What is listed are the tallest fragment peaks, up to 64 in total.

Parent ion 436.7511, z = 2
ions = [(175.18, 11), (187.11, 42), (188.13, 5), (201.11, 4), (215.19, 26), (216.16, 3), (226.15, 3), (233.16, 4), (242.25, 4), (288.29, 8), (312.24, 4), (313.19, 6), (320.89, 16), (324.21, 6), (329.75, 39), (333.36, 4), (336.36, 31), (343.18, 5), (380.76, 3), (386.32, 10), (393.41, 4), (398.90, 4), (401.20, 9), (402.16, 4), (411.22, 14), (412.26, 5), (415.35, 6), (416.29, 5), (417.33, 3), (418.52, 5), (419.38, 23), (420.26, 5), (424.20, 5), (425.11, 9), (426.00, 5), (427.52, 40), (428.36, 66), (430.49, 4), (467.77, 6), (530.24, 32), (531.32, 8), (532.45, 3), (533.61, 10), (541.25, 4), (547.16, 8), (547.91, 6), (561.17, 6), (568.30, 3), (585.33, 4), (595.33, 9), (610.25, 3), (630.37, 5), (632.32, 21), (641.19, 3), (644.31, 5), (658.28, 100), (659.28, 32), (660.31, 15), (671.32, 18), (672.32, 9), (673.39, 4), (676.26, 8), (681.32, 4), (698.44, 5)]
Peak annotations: {"175.18": "y(1) +R", "288.29": "y(2) +L", "530.24": "y(4) +NQ", "658.28": "y(5) +Q", "329.75": "y(5)²⁺", "386.32": "y(6)²⁺ +L", "215.19": "b(2) +TL", "343.18": "b(3) +Q", "585.33": "b(5) +NQ", "698.44": "b(6) +L", "568.30": "b(5)-NH3", "681.32": "b(6)-NH3", "187.11": "a(2)", "427.52": "precursor-H2O²⁺", "531.32": "y(4) iso1", "659.28": "y(5) iso1"}
Shortlist: {"TLQNQLR": "99%"}
Modifications: none | Molecular formula: C36H65N13O12 | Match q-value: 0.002 | Source protein: Dehydrogenase/reductase SDR family member 12 (KP509_08G069900, A0A8T2UB14) | Position in protein: 274-280 | Protein's organism: Ceratopteris richardii | Residues the ladder does not order: N4-Q5

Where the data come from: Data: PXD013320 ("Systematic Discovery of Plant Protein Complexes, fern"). Biological source: Ceratopteris richardii. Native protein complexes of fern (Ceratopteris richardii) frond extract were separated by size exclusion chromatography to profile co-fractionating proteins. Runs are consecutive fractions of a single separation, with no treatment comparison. Frozen fronds powdered, extracted in Tris/NaCl/NP40 buffer, fractionated by SEC (BioSep SEC-s4000), SP3 bead digestion with trypsin, C18 desalting, Orbitrap Fusion data-dependent CID, 75 min gradient. Proteolysis: trypsin. The measurements were made on Orbitrap Fusion. Low-resolution MS/MS; allow 0.5 m/z on fragment masses.